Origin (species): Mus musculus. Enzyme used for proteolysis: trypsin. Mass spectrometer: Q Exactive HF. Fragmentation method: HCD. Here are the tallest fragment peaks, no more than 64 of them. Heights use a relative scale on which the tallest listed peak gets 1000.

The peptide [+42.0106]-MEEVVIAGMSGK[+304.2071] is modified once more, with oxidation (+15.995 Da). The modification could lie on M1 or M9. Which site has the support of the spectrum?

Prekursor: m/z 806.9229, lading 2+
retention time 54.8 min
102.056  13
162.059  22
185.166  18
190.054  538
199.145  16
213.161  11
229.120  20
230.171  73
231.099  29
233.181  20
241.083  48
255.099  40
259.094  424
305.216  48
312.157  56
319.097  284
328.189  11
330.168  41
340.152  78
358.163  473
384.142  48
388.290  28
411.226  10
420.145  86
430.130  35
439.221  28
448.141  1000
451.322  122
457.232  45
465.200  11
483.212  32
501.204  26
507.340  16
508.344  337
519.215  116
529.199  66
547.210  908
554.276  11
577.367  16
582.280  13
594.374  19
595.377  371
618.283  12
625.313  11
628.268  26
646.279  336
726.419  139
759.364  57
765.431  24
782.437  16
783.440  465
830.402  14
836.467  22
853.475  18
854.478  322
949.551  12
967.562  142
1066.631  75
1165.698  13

What is seen for b1 at 190.054, b3 at 448.141 and b4 at 547.210 fits M1 and does not fit M9. The modification resides on M1; written in full, [+42.0106]-M[+15.9949]EEVVIAGMSGK[+304.2071].

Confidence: 99%
Peak assignments: 102.056 -> E immonium, 162.059 -> a1, 185.166 -> int. VI-CO, 190.054 -> b1, 199.145 -> int. VV, 213.161 -> int. VI, 229.120 -> int. EV, 231.099 -> int. EE-CO, 241.083 -> int. EE-H2O, 255.099 -> b2-CH4SO, 259.094 -> int. EE, 305.216 -> whole tag, 319.097 -> b2, 328.189 -> int. EVV, 340.152 -> int. EEV-H2O, 358.163 -> int. EEV, 384.142 -> b3-CH4SO, 420.145 -> a3, 430.130 -> b3-H2O, 448.141 -> b3, 451.322 -> y1, 457.232 -> int. EEVV, 483.212 -> b4-CH4SO, 508.344 -> y2, 519.215 -> a4, 529.199 -> b4-H2O, 547.210 -> b4, 577.367 -> y3-H2O, 582.280 -> b5-CH4SO, 595.377 -> y3, 618.283 -> a5, 628.268 -> b5-H2O, 646.279 -> b5, 726.419 -> y4, 759.364 -> b6, 765.431 -> y5-H2O, 783.440 -> y5, 830.402 -> b7, 836.467 -> y6-H2O, 854.478 -> y6, 949.551 -> y7-H2O, 967.562 -> y7, 1066.631 -> y8, 1165.698 -> y9